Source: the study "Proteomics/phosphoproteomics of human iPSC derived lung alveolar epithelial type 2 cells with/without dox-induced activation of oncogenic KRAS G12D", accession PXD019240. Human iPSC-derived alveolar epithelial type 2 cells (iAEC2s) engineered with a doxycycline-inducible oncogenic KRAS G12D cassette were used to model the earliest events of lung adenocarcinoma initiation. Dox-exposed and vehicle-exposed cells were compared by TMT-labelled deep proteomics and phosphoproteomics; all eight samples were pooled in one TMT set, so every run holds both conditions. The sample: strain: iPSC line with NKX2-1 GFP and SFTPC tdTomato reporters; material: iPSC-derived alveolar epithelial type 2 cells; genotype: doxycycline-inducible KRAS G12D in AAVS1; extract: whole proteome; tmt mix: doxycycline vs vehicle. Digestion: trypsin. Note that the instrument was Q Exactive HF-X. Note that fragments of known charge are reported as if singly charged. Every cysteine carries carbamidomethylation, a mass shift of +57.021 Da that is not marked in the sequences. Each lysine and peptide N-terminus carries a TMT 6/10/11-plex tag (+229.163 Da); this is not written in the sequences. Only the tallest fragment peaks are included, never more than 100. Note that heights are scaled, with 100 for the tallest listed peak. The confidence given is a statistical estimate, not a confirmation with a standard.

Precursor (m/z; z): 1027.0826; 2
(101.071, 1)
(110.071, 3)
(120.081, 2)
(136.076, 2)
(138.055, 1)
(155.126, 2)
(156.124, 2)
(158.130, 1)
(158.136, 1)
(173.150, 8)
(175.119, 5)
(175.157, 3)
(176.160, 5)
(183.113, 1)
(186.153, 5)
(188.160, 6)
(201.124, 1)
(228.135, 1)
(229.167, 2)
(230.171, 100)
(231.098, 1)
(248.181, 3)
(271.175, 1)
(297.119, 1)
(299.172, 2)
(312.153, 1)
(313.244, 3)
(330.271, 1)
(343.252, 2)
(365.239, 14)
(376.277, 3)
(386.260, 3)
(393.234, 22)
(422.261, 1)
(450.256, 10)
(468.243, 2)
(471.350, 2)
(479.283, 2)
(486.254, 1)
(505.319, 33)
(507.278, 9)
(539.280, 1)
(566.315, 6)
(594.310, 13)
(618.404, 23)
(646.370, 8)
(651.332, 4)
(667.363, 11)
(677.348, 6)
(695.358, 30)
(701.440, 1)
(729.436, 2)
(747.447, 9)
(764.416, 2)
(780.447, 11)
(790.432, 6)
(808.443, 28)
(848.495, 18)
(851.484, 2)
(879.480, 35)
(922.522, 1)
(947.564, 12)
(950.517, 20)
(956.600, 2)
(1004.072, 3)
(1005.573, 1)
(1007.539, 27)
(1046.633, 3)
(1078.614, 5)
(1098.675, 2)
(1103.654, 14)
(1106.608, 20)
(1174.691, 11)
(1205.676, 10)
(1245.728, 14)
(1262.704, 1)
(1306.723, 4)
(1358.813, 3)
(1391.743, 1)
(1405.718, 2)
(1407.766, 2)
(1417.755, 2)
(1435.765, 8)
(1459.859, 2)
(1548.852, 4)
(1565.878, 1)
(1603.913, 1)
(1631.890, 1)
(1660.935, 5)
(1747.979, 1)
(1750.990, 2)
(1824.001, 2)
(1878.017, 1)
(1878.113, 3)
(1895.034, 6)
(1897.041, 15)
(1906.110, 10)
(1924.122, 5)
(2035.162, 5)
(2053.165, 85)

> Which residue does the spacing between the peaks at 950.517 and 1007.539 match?
Taking the difference yields 57.022, in agreement with glycine (G), residue mass 57.021.

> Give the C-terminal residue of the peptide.
Glutamate, written E.

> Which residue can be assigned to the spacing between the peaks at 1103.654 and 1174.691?
Gap of 71.037 observed, consistent with residue mass 71.037 for alanine (A).

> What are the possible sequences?
YGGSTIAAGVVTEIKE
Certainty: firm

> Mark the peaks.
136.076 (Imm-Y), 183.113 (internal VT-H2O), 201.124 (internal VT), 228.135 (internal AGV), 230.171 (cleaved tag), 231.098 (internal TE), 299.172 (internal AAGV), 365.239 (a1), 393.234 (b1), 422.261 (a2), 450.256 (b2), 471.350 (internal IK), 479.283 (a3), 505.319 (y2), 507.278 (b3), 566.315 (a4), 594.310 (b4), 618.404 (y3), 667.363 (a5), 677.348 (b5-H2O), 695.358 (b5), 701.440 (internal TEIK), 729.436 (y4-H2O), 747.447 (y4), 780.447 (a6), 790.432 (b6-H2O), 808.443 (b6), 848.495 (y5), 851.484 (a7), 879.480 (b7), 922.522 (a8), 947.564 (y6), 950.517 (b8), 1007.539 (b9), 1046.633 (y7), 1078.614 (a10), 1103.654 (y8), 1106.608 (b10), 1174.691 (y9), 1205.676 (b11), 1245.728 (y10), 1306.723 (b12), 1358.813 (y11), 1407.766 (a13), 1417.755 (b13-H2O), 1435.765 (b13), 1459.859 (y12), 1548.852 (b14), 1603.913 (y14), 1660.935 (y15), 1878.113 (a15), 1906.110 (b15), 2053.165 (precursor)